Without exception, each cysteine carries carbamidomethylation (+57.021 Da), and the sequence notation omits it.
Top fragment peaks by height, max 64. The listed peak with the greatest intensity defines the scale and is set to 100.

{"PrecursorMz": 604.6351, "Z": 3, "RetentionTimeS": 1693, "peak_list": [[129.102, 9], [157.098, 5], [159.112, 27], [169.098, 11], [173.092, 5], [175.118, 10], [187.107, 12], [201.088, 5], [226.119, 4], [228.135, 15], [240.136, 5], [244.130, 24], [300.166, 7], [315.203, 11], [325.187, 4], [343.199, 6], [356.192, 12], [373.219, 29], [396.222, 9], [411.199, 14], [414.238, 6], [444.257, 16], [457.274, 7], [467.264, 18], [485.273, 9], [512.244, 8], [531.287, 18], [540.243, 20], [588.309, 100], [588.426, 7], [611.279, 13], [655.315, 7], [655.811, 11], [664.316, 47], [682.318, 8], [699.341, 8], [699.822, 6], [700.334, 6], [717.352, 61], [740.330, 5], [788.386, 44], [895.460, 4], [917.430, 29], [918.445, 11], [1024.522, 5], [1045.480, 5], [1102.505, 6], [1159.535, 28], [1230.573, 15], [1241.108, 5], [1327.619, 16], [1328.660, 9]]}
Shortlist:
1. SVGVAAPAGGQEAEGSAPTR - 99%
Intensity explained: 91%
Bonds covered: 17 of 19
Organism: Rattus norvegicus
Residues whose order the peaks leave open: S1-V2, P18-T19
Ion assignments:
175.12,y1
373.22,y3
444.26,y4
531.29,y5
588.31,y6
717.35,y7
788.39,y8
917.43,y9
1045.48,y10
1102.51,y11
1159.54,y12
1230.57,y13
1327.62,y14
664.32,y14^2
699.82,y15^2
187.11,b2
244.13,b3
343.20,b4
414.24,b5
485.27,b6
895.46,b11
1024.52,b12
356.19,y3-NH3
699.34,y7-H2O
700.33,y7-NH3
655.32,y14-H2O^2
655.81,y14-NH3^2
169.10,b2-H2O
226.12,b3-H2O
325.19,b4-H2O
396.22,b5-H2O
467.26,b6-H2O
159.11,a2
315.20,a4
457.27,a6
129.10,internal VG-CO
157.10,internal VG
173.09,internal EA-CO
201.09,internal EA
228.14,internal GVA
240.14,internal AAP
411.20,internal PAGGQ
540.24,internal PAGGQE

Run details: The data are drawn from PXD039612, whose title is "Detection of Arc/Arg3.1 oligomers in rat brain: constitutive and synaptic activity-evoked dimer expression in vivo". Species: Rattus norvegicus. Proteins were subjected to digestion with trypsin. Spectra were recorded on Orbitrap Exploris 480 using HCD fragmentation.